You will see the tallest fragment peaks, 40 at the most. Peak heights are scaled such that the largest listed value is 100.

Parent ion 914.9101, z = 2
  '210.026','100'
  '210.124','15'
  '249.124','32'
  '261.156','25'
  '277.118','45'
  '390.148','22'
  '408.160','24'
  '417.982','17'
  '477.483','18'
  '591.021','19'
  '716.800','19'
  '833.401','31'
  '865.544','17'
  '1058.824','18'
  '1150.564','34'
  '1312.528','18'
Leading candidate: EFMAAEGIM[Oxidation]SEDQLNK - 90%
Modifications: oxidation on M9
Error: +2.0 ppm
Bonds covered: 4 of 15
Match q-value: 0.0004
Protein's organism: Leishmania tarentolae
Measured neutral mass: 1827.806 Da
Stretches of unproven order: E1-F2, A4-M9, S10-L14, N15-K16
Fragment assignments: a2 at 249.124 | y2 at 261.156 | b2 at 277.118 | b3-H2O at 390.148 | b3 at 408.160 | y7 at 833.401

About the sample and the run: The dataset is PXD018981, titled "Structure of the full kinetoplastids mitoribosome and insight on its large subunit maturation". Species in the dataset: Leishmania tarentolae and Trypanosoma cruzi cruzi. Proteins were subjected to digestion with trypsin. The peptides were measured on Q Exactive.